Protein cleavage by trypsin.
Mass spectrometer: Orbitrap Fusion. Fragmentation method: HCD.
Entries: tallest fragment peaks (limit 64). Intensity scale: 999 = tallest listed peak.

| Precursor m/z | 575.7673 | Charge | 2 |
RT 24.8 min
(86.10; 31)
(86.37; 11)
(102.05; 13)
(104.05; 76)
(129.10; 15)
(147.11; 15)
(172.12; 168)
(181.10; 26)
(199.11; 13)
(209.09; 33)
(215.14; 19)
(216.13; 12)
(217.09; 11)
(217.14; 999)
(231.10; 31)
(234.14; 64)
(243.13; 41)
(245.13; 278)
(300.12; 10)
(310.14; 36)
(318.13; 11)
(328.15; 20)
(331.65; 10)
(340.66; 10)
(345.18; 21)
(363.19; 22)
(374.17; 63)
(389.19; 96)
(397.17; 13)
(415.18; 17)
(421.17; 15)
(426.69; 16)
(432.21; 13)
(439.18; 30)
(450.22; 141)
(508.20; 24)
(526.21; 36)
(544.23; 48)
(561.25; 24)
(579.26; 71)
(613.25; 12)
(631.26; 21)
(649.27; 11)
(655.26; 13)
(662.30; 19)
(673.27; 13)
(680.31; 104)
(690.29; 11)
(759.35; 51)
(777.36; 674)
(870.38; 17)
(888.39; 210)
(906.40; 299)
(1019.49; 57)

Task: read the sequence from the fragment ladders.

Given a precursor m/z of 575.7673 and a charge of 2+, the neutral mass equals 1149.520 Da.

Starting from water plus a proton (19.018), the y series reads from the C-terminus:
y1 147.11: +128.09 = K
y2 234.14: +87.03 = S
y3 363.19: +129.05 = E
y4 450.22: +87.03 = S
y5 579.26: +129.04 = E
y6 680.31: +101.05 = T
y7 777.36: +97.05 = P
y8 906.40: +129.04 = E
y9 1019.49: +113.09 = L/I
The gap from the last y ion to the whole peptide (MH+) is 131.04, which corresponds to M

From the N-terminus, the b series, with one proton (1.007) as its origin:
b2 245.13: +244.12 = maybe F + P, or L/I + M; order not shown
b3 374.17: +129.04 = E

Matched peptide: MIEPTESESK. Calculated mass: 1149.522 Da. The masses do not tell L from I, so that choice is not read from the ladders.

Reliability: 99%
Identified fragments: 86.10 immonium L/I, 102.05 immonium E, 104.05 immonium M, 129.10 y1-H2O+, 147.11 y1+, 181.10 PT-H2O internal, 199.11 PT internal, 215.14 IE-CO internal, 216.13 y2-H2O+, 217.14 a2+, 231.10 TE internal, 234.14 y2+, 243.13 IE internal, 245.13 b2+, 300.12 TES-H2O internal, 310.14 EPT-H2O internal, 318.13 TES internal, 328.15 EPT internal, 331.65 y6-H2O++, 340.66 y6++, 345.18 y3-H2O+, 363.19 y3+, 374.17 b3+, 389.19 y7++, 415.18 PTES internal, 432.21 y4-H2O+, 450.22 y4+, 544.23 PTESE internal, 561.25 y5-H2O+, 579.26 y5+, 631.26 PTESES internal, 662.30 y6-H2O+, 680.31 y6+, 759.35 y7-H2O+, 777.36 y7+, 888.39 y8-H2O+, 906.40 y8+, 1019.49 y9+